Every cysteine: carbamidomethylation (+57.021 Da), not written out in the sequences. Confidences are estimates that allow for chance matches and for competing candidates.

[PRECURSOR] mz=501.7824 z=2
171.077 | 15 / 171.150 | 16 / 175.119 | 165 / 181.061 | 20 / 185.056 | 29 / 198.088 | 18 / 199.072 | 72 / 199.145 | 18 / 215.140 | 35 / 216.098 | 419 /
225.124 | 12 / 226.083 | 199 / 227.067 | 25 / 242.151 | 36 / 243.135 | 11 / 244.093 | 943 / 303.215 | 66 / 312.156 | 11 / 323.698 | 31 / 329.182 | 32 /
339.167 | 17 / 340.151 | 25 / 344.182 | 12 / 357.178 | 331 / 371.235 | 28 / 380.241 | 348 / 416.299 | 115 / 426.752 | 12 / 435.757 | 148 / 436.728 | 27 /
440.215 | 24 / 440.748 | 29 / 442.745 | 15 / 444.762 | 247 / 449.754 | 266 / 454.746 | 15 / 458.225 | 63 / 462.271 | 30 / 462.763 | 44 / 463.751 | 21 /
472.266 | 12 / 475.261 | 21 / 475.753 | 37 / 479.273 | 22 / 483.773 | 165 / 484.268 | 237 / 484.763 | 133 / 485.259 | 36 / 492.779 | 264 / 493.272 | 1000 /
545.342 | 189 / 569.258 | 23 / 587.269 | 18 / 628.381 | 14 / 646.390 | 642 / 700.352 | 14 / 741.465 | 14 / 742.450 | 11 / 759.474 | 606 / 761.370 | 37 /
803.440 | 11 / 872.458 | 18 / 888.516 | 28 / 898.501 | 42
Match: NELTELKR (prob. 99%)
Precursor error: -0.3 ppm
Intensity explained: 81%
Backbone bonds with an ion: 7 of 7
Neutral mass: 1001.550 Da
Order not shown by the fragments: none
Assignments:
171.077 | 15 [none] / 171.150 | 16 [none] / 175.119 | 165 [y1] / 181.061 | 20 [none] / 185.056 | 29 [none] / 198.088 | 18 [none] / 199.072 | 72 [none] / 199.145 | 18 [none] / 215.140 | 35 [int. LT] / 216.098 | 419 [a2] /
225.124 | 12 [int. EL-18] / 226.083 | 199 [b2-18] / 227.067 | 25 [b2-17] / 242.151 | 36 [none] / 243.135 | 11 [int. EL] / 244.093 | 943 [b2] / 303.215 | 66 [y2] / 312.156 | 11 [none] / 323.698 | 31 [y5^2+] / 329.182 | 32 [a3] /
339.167 | 17 [b3-18] / 340.151 | 25 [b3-17] / 344.182 | 12 [int. ELT] / 357.178 | 331 [b3] / 371.235 | 28 [y6-18^2+] / 380.241 | 348 [y6^2+] / 416.299 | 115 [y3] / 426.752 | 12 [none] / 435.757 | 148 [y7-18^2+] / 436.728 | 27 [none] /
440.215 | 24 [b4-18] / 440.748 | 29 [none] / 442.745 | 15 [none] / 444.762 | 247 [y7^2+] / 449.754 | 266 [none] / 454.746 | 15 [none] / 458.225 | 63 [b4] / 462.271 | 30 [none] / 462.763 | 44 [none] / 463.751 | 21 [none] /
472.266 | 12 [none] / 475.261 | 21 [none] / 475.753 | 37 [none] / 479.273 | 22 [none] / 483.773 | 165 [none] / 484.268 | 237 [none] / 484.763 | 133 [none] / 485.259 | 36 [none] / 492.779 | 264 [parent-18^2+] / 493.272 | 1000 [parent-17^2+] /
545.342 | 189 [y4] / 569.258 | 23 [b5-18] / 587.269 | 18 [b5] / 628.381 | 14 [y5-18] / 646.390 | 642 [y5] / 700.352 | 14 [b6] / 741.465 | 14 [y6-18] / 742.450 | 11 [y6-17] / 759.474 | 606 [y6] / 761.370 | 37 [none] /
803.440 | 11 [none] / 872.458 | 18 [none] / 888.516 | 28 [y7] / 898.501 | 42 [none]

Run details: Conditions of this sample: run type: standard. Fragmentation: HCD. The sample consists of synthetic peptides.